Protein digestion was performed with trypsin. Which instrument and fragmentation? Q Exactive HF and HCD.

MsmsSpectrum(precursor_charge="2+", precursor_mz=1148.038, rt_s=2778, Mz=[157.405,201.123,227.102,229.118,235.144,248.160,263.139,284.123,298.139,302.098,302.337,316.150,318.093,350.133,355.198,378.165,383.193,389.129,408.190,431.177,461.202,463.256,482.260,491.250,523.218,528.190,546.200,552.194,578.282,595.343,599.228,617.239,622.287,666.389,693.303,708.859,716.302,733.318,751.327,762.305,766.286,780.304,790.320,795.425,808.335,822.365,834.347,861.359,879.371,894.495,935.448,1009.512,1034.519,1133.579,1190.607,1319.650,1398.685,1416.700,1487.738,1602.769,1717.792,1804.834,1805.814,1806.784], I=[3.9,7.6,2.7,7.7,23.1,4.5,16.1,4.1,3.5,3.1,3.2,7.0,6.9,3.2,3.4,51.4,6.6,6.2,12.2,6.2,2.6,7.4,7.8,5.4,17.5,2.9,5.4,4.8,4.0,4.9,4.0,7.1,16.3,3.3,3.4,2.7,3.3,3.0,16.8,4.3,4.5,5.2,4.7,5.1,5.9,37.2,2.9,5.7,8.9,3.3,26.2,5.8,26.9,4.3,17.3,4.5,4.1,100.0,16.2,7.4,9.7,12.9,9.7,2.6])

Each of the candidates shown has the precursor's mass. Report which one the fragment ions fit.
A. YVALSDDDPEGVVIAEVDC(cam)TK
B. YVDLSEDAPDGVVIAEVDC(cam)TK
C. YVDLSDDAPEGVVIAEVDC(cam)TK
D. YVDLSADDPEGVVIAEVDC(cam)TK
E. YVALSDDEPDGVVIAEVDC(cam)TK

Choice C (YVDLSDDAPEGVVIAEVDC(cam)TK). Matching the b and y ions to the spectrum gives 15 for A, 16 for B, 24 for C, 20 for D and 11 for E.

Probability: 99%
Labelled peaks:
201.123: int. LS
227.102: int. PE
229.118: int. DL
235.144: a2
248.160: y2
263.139: b2
284.123: int. DAP
298.139: int. APE
302.098: int. DDA
316.150: int. DLS
318.093: int. SDD
378.165: b3
383.193: int. PEGV
389.129: int. SDDA
408.190: y3
431.177: int. DLSD
463.256: a4
482.260: int. PEGVV
491.250: b4
523.218: y4
578.282: b5
595.343: int. PEGVVI
622.287: y5
693.303: b6
708.859: y13(2+)
733.318: y6-H2O
751.327: y6
790.320: b7-H2O
808.335: b7
822.365: y7
861.359: b8-H2O
879.371: b8
935.448: y8
1034.519: y9
1133.579: y10
1190.607: y11
1319.650: y12
1398.685: y13-H2O
1416.700: y13
1487.738: y14
1602.769: y15
1717.792: y16
1804.834: y17